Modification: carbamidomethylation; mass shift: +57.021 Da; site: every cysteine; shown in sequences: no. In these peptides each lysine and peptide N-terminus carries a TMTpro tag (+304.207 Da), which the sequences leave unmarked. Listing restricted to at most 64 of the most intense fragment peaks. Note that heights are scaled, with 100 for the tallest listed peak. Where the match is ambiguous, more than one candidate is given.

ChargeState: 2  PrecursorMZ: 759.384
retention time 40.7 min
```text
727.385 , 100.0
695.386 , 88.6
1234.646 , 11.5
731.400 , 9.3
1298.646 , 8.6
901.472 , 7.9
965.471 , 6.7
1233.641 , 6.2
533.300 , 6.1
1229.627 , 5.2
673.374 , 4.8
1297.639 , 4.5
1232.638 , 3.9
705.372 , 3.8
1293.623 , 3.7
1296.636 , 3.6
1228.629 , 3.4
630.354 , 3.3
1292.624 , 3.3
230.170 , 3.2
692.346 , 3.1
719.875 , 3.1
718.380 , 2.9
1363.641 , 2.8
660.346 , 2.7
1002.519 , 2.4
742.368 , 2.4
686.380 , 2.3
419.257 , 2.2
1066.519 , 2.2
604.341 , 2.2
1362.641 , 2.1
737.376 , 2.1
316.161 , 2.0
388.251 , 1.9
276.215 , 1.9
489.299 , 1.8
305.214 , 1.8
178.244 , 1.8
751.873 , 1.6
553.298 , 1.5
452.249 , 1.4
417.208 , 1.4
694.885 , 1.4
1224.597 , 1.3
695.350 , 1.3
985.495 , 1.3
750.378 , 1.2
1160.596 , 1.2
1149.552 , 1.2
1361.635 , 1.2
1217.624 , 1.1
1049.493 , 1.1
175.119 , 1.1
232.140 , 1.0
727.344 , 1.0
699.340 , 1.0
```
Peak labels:
y1 +R	175.119
y2 +G	232.140
y9	965.471
y10 +T	1066.519
b1 +M[Oxidation]	452.249
b2 +T	553.298
b4 +PS	737.376
y3-NH3	316.161
y4-NH3	417.208
y6-CH4SO	630.354
y9-CH4SO	901.472
y10-CH4SO	1002.519
y10-NH3	1049.493
b2-CH4SO	489.299
precursor-CH4SO²⁺	727.385
precursor-H2O²⁺	750.378
tag ion	305.214
Possible identities:
1. M[Oxidation]TPSSM[Oxidation]LTTGR, 90%
Formula: C55[13C]7H109N15[15N]2O22S2
Intensity explained: 39%
Taxon: Homo sapiens

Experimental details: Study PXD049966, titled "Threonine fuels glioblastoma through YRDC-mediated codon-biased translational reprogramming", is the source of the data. Derived from Homo sapiens. Protease for the digest: trypsin. Precursors were fragmented using HCD; instrument: Orbitrap Fusion Lumos.